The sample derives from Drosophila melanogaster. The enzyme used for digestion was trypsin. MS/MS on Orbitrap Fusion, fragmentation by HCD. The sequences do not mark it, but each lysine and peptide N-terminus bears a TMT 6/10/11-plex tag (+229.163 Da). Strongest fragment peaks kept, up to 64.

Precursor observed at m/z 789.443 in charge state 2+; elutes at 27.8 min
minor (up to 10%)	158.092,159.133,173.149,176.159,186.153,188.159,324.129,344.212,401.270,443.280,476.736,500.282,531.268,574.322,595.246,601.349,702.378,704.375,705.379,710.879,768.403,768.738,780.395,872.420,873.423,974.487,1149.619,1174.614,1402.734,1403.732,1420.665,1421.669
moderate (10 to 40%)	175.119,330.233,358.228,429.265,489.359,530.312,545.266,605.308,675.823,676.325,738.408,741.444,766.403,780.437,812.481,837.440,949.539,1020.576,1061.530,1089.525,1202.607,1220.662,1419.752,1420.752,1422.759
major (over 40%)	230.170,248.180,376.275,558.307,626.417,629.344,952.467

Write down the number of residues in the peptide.
The peptide is 10 residues long.

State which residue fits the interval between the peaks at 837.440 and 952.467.
gap=115.027; residue=aspartate (D); residue mass=115.027

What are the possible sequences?
QAEAHADHIK 99%

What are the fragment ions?
376.275 y(1) +K, 489.359 y(2) +I, 626.417 y(3) +H, 741.444 y(4) +D, 812.481 y(5) +A, 949.539 y(6) +H, 1020.576 y(7) +A, 1149.619 y(8) +E, 1220.662 y(9) +A, 358.228 b(1) +Q, 429.265 b(2) +A, 558.307 b(3) +E, 629.344 b(4) +A, 766.403 b(5) +H, 837.440 b(6) +A, 952.467 b(7) +D, 476.736 b(7)(2+), 1089.525 b(8) +H, 545.266 b(8)(2+), 1202.607 b(9) +I, 330.233 a(1), 401.270 a(2), 530.312 a(3), 601.349 a(4), 738.408 a(5), 1061.530 a(8), 1174.614 a(9), 780.437 prec-18(2+), 324.129 int(HAD), 230.170 cleaved tag

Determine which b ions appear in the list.
b1, b2, b3, b4, b5, b6, b7, b8 and b9.

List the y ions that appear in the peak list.
y1, y2, y3, y4, y5, y6, y7, y8 and y9.

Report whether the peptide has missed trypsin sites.
Count: 0.